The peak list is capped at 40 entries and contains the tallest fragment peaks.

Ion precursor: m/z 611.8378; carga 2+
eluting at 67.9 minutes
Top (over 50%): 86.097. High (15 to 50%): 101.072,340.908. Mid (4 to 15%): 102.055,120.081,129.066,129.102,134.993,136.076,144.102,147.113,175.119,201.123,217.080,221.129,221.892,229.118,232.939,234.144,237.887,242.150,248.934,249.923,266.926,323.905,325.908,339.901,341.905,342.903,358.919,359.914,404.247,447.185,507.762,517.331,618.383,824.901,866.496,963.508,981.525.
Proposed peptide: GALDTFTLGLSK
Chance of being right: 0.50
Competing matches: GALDTFTIGLSK - 0.50
Labelled peaks, taking the likeliest candidate: imm L/I (86.097); a2+ (101.072); imm F (120.081); b2+ (129.066); y1-H2O+ (129.102); y1+ (147.113); int(LS) (201.123); int(DT) (217.080); int(LD) (229.118); y2+ (234.144); b3+ (242.150); y4+ (404.247); y5+ (517.331); y6+ (618.383); y8+ (866.496); y9-H2O+ (963.508); y9+ (981.525)

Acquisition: Proteolysis was carried out with trypsin. Setup: Q Exactive, HCD.